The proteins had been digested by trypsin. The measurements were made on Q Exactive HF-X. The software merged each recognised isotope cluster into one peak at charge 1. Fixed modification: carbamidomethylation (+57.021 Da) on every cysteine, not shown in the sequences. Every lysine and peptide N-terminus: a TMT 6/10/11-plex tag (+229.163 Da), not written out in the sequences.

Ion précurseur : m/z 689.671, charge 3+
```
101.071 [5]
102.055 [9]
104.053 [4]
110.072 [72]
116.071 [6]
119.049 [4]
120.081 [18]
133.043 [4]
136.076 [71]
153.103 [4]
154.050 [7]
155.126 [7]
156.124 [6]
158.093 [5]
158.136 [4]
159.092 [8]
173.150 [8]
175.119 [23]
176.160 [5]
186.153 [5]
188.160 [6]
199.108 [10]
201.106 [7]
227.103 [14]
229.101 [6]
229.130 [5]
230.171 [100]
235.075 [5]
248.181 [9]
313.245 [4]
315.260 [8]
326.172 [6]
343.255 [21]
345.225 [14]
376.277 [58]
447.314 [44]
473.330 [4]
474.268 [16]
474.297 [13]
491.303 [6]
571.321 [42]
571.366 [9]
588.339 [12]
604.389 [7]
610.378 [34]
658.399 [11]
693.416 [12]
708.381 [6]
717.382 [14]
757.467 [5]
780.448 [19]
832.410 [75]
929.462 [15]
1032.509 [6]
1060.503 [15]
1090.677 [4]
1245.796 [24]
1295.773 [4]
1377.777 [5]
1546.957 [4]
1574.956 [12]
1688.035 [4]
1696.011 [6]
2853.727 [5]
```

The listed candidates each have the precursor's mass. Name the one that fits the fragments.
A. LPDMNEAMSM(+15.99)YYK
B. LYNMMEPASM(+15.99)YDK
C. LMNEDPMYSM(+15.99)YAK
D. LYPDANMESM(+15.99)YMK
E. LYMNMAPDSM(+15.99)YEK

C, sequence LMNEDPMYSM(+15.99)YAK. The number of matched b and y ions is 3 for A, 3 for B, 10 for C, 2 for D and 2 for E.

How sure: confident, 98%
Labelled peaks: 230.171 (whole tag), 832.410 (b5), 136.076 (Y immonium), 376.277 (y1), 447.314 (y2), 610.378 (y3), 343.255 (b1), 780.448 (y5-CH4SO), 1060.503 (b7), 929.462 (b6), 717.382 (b4), 474.297 (b2), 588.339 (b3), 693.416 (y4-CH4SO), 102.055 (E immonium), 315.260 (a1), 201.106 (int PM-CO), 229.101 (int PM), 1032.509 (a7), 235.075 (int SM(+15.99)), 104.053 (M immonium)